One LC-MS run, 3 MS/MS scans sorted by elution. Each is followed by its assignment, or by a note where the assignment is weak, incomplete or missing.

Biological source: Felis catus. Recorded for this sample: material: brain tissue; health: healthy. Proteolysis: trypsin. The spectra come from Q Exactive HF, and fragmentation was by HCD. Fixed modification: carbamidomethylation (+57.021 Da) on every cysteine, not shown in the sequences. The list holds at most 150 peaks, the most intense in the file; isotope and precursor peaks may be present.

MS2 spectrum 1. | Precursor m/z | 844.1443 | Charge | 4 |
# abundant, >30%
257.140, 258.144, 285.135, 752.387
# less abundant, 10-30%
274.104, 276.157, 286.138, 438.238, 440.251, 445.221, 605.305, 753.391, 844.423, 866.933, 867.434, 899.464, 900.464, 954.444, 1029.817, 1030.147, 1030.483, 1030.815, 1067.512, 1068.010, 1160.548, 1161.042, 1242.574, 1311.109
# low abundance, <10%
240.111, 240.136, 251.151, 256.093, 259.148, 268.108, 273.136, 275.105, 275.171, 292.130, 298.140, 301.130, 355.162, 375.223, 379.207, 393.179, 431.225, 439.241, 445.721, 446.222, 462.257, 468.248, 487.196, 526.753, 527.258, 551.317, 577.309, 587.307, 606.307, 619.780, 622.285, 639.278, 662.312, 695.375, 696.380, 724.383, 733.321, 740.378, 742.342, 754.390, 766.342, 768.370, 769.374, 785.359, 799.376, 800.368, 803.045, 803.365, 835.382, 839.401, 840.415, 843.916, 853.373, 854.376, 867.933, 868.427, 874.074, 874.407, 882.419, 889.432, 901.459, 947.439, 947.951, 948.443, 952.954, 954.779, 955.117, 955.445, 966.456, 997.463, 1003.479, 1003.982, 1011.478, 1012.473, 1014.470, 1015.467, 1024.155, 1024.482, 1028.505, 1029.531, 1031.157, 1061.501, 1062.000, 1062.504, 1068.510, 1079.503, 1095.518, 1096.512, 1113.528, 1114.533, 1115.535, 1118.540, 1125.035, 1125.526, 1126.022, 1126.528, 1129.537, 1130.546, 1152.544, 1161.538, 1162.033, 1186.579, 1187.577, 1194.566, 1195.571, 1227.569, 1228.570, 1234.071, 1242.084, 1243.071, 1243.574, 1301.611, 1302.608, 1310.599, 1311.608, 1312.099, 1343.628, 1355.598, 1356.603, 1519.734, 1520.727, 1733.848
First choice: HFPEAGIHYADGATGDGRPLDVELSGSCSVEK selected as M+2
Posterior probability: 0.99
Protein match: NADH dehydrogenase [ubiquinone] 1 alpha subcomplex subunit 10, mitochondrial (NDUFA10, A0ABI7X5N5) | Location: 85-116
Peak labels: IH internal = 251.15 | TGD-18 internal = 256.09 | a2 = 257.14 | y2-18 = 258.14 | y2-18 M+1 = 259.15 | HY-28 internal = 273.14 | TGD internal = 274.10 | TGD internal M+1 = 275.11 | y2 = 276.16 | b2 = 285.14 | b2 M+1 = 286.14 | PEA internal = 298.14 | HY internal = 301.13 | y6^2 = 355.16 | y3 = 375.22 | AGIH internal = 379.21 | b8^2 = 445.22 | b8^2 M+1 = 445.72 | b8^2 M+2 = 446.22 | y4 = 462.26 | PEAGI internal = 468.25 | HYAD internal = 487.20 | b9^2 = 526.75 | b9^2 M+1 = 527.26 | PEAGIH internal = 605.31 | PEAGIH internal M+1 = 606.31 | b11^2 = 619.78 | y5 = 622.29 | b6 = 639.28 | a7 = 724.38 | b7 = 752.39 | b7 M+1 = 753.39 | b7 M+2 = 754.39 | y7 = 766.34 | prec-17^4 = 839.40 | y8 = 853.37 | y8 M+1 = 854.38 | y16^2 = 866.93 | y16^2 M+1 = 867.43 | y16^2 M+2 = 867.93 | y16^2 M+3 = 868.43 | y25^3 = 874.07 | y25^3 M+1 = 874.41 | b8 = 889.43 | y18^2 = 952.95 | y28^3 = 954.44 | y28^3 M+1 = 954.78 | y28^3 M+2 = 955.12 | y28^3 M+3 = 955.45 | y9 = 966.46 | y29^3 = 997.46 | y19^2 = 1003.48 | y19^2 M+1 = 1003.98 | y30^3 = 1029.82 | y30^3 M+1 = 1030.15 | y30^3 M+2 = 1030.48 | y30^3 M+3 = 1030.82 | y21^2 = 1067.51 | y21^2 M+1 = 1068.01 | y21^2 M+2 = 1068.51 | y10 = 1095.52 | y22^2 = 1125.04 | y23^2 = 1160.55 | y23^2 M+1 = 1161.04 | y23^2 M+2 = 1161.54 | y23^2 M+3 = 1162.03 | y11 = 1194.57 | y11 M+1 = 1195.57 | y24^2 = 1242.08 | y25-18^2 = 1301.61 | y25^2 = 1310.60 | y25^2 M+1 = 1311.11 | y25^2 M+2 = 1311.61 | y25^2 M+3 = 1312.10 | y14 = 1519.73 | y14 M+1 = 1520.73

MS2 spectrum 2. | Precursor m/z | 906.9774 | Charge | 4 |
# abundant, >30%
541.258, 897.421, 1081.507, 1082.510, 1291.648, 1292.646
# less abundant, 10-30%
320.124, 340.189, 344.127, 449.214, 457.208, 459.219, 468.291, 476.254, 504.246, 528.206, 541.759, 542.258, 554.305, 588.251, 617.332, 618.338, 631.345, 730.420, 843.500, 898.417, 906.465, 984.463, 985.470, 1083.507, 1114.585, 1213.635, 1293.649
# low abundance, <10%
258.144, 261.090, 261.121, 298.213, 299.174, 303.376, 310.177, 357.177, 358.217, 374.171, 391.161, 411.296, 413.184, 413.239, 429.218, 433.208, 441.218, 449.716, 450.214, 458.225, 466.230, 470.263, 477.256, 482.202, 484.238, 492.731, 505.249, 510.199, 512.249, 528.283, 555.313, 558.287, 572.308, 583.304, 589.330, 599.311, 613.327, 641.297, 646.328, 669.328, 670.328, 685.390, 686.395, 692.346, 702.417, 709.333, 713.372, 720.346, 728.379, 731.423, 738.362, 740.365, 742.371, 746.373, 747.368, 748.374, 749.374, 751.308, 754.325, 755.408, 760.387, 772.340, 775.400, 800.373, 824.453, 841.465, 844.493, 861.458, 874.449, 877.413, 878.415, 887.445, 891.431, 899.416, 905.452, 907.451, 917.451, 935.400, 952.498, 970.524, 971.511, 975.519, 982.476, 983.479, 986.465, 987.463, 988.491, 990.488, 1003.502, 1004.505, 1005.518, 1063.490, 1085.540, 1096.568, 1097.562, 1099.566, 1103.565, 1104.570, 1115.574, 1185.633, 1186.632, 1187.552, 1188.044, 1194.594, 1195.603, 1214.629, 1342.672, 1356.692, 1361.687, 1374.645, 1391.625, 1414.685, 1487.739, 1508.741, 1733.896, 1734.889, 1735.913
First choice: LIFGDALLM(+15.99)EPLEKYPLESGVPLPSPMDLMYK selected as M+2
Posterior probability: 0.80
Next best: LIFGDALLMEPLEKYP(+15.99)LESGVPLPSPMDLMYK selected as M+2 (0.05)
Localization is not certain.
Protein match: 1-phosphatidylinositol 4,5-bisphosphate phosphodiesterase (PLCB1, A0ABI7X739) | Location: 430-461
Peak labels for the leading candidate: EK internal = 258.14 | ALL internal = 298.21 | y2 = 310.18 | FGD internal = 320.12 | EPL internal = 340.19 | PMD internal = 344.13 | GDAL internal = 357.18 | FGDA internal = 391.16 | PSPM internal = 413.18 | DALL internal = 413.24 | IFGD internal = 433.21 | y3 = 441.22 | y7^2 = 449.21 | y7^2 M+1 = 449.72 | y7^2 M+2 = 450.21 | y8^2 = 492.73 | b5-18 = 528.28 | y9^2 = 541.26 | y9^2 M+1 = 541.76 | y9^2 M+2 = 542.26 | y4 = 554.31 | y4 M+1 = 555.31 | PMDLM internal = 588.25 | b6 = 617.33 | b6 M+1 = 618.34 | PLEKY internal = 631.35 | PSPMDL internal = 641.30 | y11^2 = 646.33 | y5 = 669.33 | y5 M+1 = 670.33 | a7 = 702.42 | b7 = 730.42 | b7 M+1 = 731.42 | y6 = 800.37 | b8 = 843.50 | y7 = 897.42 | y7 M+1 = 898.42 | y7 M+2 = 899.42 | prec^4 = 906.47 | y8 = 984.46 | y8 M+1 = 985.47 | y8 M+2 = 986.47 | y8 M+3 = 987.46 | y9-18 = 1063.49 | y9 = 1081.51 | y9 M+1 = 1082.51 | y9 M+2 = 1083.51 | y10 = 1194.59 | y21-17^2 = 1195.60 | y11 = 1291.65 | y11 M+1 = 1292.65 | y11 M+2 = 1293.65

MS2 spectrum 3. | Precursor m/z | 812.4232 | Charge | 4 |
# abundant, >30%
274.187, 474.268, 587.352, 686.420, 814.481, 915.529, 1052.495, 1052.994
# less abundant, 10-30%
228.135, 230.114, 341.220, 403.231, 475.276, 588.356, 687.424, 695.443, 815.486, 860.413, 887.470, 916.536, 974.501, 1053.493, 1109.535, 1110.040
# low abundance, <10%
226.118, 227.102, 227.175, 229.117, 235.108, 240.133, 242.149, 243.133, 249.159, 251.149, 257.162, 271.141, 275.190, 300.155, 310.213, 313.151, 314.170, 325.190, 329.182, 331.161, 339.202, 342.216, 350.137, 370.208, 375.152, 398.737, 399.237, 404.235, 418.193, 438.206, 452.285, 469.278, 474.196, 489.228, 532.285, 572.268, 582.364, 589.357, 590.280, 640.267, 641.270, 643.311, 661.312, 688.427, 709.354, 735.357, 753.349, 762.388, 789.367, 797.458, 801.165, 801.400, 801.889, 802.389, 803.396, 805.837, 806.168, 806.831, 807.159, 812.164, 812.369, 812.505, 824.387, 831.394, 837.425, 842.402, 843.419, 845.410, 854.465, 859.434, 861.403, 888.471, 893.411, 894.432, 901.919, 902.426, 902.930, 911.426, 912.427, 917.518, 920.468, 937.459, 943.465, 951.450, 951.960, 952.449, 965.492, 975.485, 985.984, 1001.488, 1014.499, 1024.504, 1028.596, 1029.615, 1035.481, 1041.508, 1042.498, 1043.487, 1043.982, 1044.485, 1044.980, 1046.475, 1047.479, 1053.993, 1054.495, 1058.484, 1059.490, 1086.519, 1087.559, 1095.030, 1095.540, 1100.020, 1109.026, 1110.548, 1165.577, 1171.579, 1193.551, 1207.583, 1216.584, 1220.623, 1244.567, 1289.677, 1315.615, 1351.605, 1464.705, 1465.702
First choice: SKDSATAQAWFSAIHSNVSDLLTQVIAEVR selected as M+2
Posterior probability: 0.99
Protein match: Syntrophin beta 1 (SNTB1, A0ABI7Y0W7) | Location: 275-304
Peak labels: LL internal = 227.18 | QV internal = 228.14 | DL internal = 229.12 | TQ internal = 230.11 | FS internal = 235.11 | IH internal = 251.15 | y2-17 = 257.16 | AQA internal = 271.14 | y2 = 274.19 | y2 M+1 = 275.19 | AEV internal = 300.16 | b3-18 = 313.15 | IAE internal = 314.17 | TQV internal = 329.18 | b3 = 331.16 | QVI internal = 341.22 | DSAT internal = 375.15 | y7-18^2 = 398.74 | y7-18^2 M+1 = 399.24 | y3 = 403.23 | y3 M+1 = 404.24 | b4 = 418.19 | HSNV internal = 438.21 | y4 = 474.27 | y4 M+1 = 475.28 | b5 = 489.23 | b6-18 = 572.27 | y5 = 587.35 | y5 M+1 = 588.36 | y5 M+2 = 589.36 | b6 = 590.28 | b7-18 = 643.31 | b7 = 661.31 | y6 = 686.42 | y6 M+1 = 687.42 | y6 M+2 = 688.43 | b8 = 789.37 | y7-17 = 797.46 | b15^2 = 801.40 | y7 = 814.48 | y7 M+1 = 815.49 | b9-18 = 842.40 | b9 = 860.41 | b17-17^2 = 893.41 | b17^2 = 901.92 | b17^2 M+1 = 902.43 | b17^2 M+2 = 902.93 | y8 = 915.53 | y8 M+1 = 916.54 | b18^2 = 951.45 | b18^2 M+1 = 951.96 | b19-18^2 = 985.98 | y9 = 1028.60 | b20-18^2 = 1043.49 | b20-17^2 = 1043.98 | b20-17^2 M+1 = 1044.49 | b20-17^2 M+2 = 1044.98 | b10 = 1046.48 | b10 M+1 = 1047.48 | b20^2 = 1052.50 | b20^2 M+1 = 1052.99 | b20^2 M+2 = 1053.49 | b20^2 M+3 = 1053.99 | b21-18^2 = 1100.02 | b21^2 = 1109.03 | b21^2 M+1 = 1109.54 | b21^2 M+2 = 1110.04 | b21^2 M+3 = 1110.55 | b22^2 = 1165.58 | b11 = 1193.55 | b23-17^2 = 1207.58 | b13 = 1351.61 | b14 = 1464.71 | b14 M+1 = 1465.70